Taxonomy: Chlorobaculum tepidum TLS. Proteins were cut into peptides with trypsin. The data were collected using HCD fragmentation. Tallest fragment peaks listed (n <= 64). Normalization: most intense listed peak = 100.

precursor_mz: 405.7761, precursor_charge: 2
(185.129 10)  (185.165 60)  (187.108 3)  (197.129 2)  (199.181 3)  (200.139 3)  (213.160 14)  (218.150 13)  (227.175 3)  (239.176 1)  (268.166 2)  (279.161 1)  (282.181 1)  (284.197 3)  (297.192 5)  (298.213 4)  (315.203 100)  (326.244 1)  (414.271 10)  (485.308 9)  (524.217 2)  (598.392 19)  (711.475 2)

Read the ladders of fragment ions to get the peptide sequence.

Precursor (2+) at m/z 405.7761: neutral mass 809.538 Da.

y series read C-terminus first; origin at water plus a proton (19.018):
y2 218.150: +199.132 = maybe A + K; order not shown
y3 315.203: +97.053 = P
y4 414.271: +99.068 = V
y5 485.308: +71.037 = A
y6 598.392: +113.084 = L/I
y7 711.475: +113.083 = L/I
Subtracting the last y ion from MH+: 99.07 = V

From the N-terminus, the b series, with one proton (1.007) as its origin:
b2 213.160: +212.153 = maybe L/I + V; order not shown
b3 326.244: +113.084 = L/I

So far the sequence reads VLLAVP[199.132], with masses in place of the unread parts. Each L may be isoleucine.

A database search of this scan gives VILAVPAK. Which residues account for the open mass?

AK weighs 199.132, for the gap of 199.132.
Peptide mass: 809.537 Da (calculated).

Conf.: 99%
Ion assignments: int(LA) 185.129 | a2+ 185.165 | int(VP) 197.129 | int(IL-CO) 199.181 | y2-H2O+ 200.139 | b2+ 213.160 | y2+ 218.150 | int(IL) 227.175 | int(AVP) 268.166 | int(LAV) 284.197 | y3-H2O+ 297.192 | int(ILA) 298.213 | y3+ 315.203 | b3+ 326.244 | y4+ 414.271 | y5+ 485.308 | y6+ 598.392 | y7+ 711.475